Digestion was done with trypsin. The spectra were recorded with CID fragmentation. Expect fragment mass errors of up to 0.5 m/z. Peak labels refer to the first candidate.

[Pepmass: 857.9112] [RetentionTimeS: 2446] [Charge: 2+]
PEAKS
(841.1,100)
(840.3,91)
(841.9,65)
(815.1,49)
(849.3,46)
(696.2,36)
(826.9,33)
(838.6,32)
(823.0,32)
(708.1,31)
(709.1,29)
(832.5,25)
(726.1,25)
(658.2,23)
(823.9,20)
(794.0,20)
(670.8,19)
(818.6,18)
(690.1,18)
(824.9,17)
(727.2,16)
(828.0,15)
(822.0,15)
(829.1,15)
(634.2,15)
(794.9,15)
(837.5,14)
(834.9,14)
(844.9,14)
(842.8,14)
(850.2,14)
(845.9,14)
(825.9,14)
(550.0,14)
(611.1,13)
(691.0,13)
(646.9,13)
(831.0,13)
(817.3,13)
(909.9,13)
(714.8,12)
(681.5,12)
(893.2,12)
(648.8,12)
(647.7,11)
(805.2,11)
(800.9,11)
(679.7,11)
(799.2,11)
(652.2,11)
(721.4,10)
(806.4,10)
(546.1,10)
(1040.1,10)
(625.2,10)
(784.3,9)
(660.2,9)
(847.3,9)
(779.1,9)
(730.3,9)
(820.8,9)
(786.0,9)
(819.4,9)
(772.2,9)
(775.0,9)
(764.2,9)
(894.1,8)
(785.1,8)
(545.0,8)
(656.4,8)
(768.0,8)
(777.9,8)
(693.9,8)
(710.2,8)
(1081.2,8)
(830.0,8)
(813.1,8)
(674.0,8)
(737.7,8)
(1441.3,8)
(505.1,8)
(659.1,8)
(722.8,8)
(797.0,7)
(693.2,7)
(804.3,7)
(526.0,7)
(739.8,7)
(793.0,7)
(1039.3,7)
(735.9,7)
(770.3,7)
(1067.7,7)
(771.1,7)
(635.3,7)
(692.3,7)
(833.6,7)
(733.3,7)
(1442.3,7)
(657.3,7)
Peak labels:
* 505.1 = y(4)
* 634.2 = y(5) +E
* 794.0 = y(12)^2+
* 805.2 = b(6)
* 625.2 = b(5)-17
* 849.3 = p-18^2+
* 635.3 = y(5) 13C
ID: KQEQQYFEEMVQK
P(correct): 90%
Modifications: none; Molecular formula: C75H115N19O25S; Precursor error: +2.7 ppm; Share of listed intensity explained: 8%; Cleavages seen: 4 of 12; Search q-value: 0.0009; Measured neutral mass: 1713.808 Da